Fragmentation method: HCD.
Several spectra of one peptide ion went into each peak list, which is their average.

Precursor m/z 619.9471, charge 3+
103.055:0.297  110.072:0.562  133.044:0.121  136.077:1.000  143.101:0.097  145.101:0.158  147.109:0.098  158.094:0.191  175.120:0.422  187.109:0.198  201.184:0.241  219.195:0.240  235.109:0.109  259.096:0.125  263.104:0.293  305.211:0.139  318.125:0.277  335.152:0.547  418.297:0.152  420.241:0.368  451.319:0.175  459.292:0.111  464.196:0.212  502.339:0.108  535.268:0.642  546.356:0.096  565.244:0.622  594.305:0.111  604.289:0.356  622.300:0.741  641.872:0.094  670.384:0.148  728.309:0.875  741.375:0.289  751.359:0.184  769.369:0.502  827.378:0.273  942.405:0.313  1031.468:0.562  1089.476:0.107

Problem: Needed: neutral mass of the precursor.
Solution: (m/z − 1.00728) × 3 = 1856.819 Da.

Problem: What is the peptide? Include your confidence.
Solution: (itraq8)-DDSFFDVYTEC(cam)R
ID confidence: confident

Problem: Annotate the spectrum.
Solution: 136.077 imm. Y, 728.309 y5+, 622.300 b3+, 535.268 b2+, 565.244 y4+, 1031.468 b6+, 335.152 y2+, 769.369 b4+, 175.120 y1+, 420.241 b1+, 604.289 b3-H2O+, 942.405 y7+, 263.104 int FD, 741.375 a4+, 318.125 y2-NH3+, 827.378 y6+, 464.196 y3+, 158.094 y1-NH3+, 751.359 b4-H2O+, 305.211 whole tag, 133.044 imm. C(cam), 594.305 a3+, 235.109 int SF, 1089.476 y8+

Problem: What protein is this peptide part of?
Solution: Tryptophanase (tnaA, P0A853), residues 284 to 295.

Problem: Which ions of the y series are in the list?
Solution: y1, y2, y3, y4, y5, y6, y7 and y8.